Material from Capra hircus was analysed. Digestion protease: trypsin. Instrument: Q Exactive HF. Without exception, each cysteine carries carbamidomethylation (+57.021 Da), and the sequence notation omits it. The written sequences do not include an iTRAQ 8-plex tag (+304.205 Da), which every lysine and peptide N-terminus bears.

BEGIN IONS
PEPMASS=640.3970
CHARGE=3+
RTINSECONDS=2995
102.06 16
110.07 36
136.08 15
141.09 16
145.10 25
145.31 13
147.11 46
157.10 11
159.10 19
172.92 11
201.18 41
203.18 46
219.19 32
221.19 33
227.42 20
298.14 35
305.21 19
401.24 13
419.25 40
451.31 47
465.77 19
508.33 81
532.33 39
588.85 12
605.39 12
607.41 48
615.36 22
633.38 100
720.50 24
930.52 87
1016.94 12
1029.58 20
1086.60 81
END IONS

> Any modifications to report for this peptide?
No.

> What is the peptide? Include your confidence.
NITPAEVGILVGK
Probability correct: 0.99

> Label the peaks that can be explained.
102.06 (imm E), 157.10 (internal-VG), 298.14 (internal-PAE), 305.21 (cleaved tag), 419.25 (b1), 451.31 (y1), 508.33 (y2), 532.33 (b2), 605.39 (a3), 607.41 (y3), 615.36 (b3-H2O), 633.38 (b3), 720.50 (y4), 930.52 (b6), 1029.58 (b7), 1086.60 (b8)

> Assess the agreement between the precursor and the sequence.
That is an error of -1.1 ppm, since the calculated m/z is 640.3977.